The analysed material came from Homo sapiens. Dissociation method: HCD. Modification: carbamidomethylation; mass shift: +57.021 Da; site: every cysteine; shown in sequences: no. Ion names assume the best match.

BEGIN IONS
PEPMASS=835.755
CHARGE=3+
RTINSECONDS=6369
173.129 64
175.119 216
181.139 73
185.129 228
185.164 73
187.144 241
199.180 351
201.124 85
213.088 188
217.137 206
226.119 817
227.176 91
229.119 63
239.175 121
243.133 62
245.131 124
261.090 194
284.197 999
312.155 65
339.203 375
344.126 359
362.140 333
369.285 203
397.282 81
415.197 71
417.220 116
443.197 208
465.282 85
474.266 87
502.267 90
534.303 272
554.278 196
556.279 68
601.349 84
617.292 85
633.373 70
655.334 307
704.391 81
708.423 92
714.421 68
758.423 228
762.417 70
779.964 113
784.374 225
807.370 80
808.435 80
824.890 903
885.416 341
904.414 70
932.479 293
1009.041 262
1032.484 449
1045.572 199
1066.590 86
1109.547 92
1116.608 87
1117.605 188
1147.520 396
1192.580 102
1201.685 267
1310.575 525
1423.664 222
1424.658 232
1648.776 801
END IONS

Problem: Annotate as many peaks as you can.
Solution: y1 +R at 175.12, y3 +NQ at 417.22, y4 +H at 554.28, y5 +T at 655.33, y6 +E at 784.37, y7 +T at 885.42, y8 +F at 1032.48, y9 +D at 1147.52, y10 +Y at 1310.58, y11 +L at 1423.66, y13 +PQ at 1648.78, y13(2+) at 824.89, b3 +IGI at 284.20, b4 +I at 397.28, b7 +MET at 758.42, a4 at 369.29, TV-28 internal at 173.13, II-28 internal at 199.18, TV internal at 201.12, IM-28 internal at 217.14, PQ internal at 226.12, II internal at 227.18, IM internal at 245.13, ME internal at 261.09, PQL internal at 339.20, MET-18 internal at 344.13, MET internal at 362.14, PQLY internal at 502.27, PQLYD internal at 617.29, y11+i at 1424.66

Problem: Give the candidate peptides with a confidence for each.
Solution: IGIIMETVPQLYDFTETHNQR (99%)

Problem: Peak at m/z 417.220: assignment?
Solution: At m/z 417.220 the ion is y3, which denotes the last 3 residues (NQR), charge 1+.